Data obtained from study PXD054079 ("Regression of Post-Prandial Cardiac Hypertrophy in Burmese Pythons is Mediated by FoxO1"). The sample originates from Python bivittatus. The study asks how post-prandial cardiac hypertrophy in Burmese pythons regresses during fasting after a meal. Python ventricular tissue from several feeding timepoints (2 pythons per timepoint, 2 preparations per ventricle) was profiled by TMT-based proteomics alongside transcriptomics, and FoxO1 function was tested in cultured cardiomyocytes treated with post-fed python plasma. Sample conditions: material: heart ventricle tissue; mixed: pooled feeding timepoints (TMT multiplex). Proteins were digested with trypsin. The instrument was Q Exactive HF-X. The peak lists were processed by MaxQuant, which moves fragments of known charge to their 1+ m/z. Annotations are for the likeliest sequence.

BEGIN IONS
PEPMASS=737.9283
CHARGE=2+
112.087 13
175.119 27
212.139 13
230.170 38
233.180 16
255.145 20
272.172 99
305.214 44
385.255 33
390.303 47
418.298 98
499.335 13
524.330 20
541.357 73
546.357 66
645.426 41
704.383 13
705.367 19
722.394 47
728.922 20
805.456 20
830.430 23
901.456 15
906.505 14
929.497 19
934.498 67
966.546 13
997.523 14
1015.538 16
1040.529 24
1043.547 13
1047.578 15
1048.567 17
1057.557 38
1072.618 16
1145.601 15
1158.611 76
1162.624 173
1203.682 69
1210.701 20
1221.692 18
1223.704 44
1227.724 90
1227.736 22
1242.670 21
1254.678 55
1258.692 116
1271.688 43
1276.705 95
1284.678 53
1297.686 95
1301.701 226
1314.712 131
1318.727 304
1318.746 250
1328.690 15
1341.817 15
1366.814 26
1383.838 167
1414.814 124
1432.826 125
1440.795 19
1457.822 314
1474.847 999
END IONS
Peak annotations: Imm-R-NH3 = 112.087, y1 = 175.119, y2-NH3 = 255.145, y2 = 272.172, intact tag = 305.214, a1 = 390.303, b1 = 418.298, y4-NH3 = 524.330, y4 = 541.357, b2 = 546.357, b3 = 645.426, p-H2O^2+ = 728.922, b4 = 805.456, y6 = 830.430, a5 = 906.505, y7 = 929.497, b5 = 934.498, y8-NH3 = 1040.529, b6 = 1047.578, b6 iso1 = 1048.567, y8 = 1057.557, b7 = 1203.682, p = 1474.847
Leading candidate: [+304.2071]-LQVC[+57.0215]EIRPR
Probability: 99%
Could also be: none close
Formula: C57[13C]7H112N18[15N]2O17S; Error: +0.7 ppm; Explained intensity: 39%; Bond coverage: 8 of 8; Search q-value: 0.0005; Protein's organism: Python bivittatus; Stretches of unproven order: none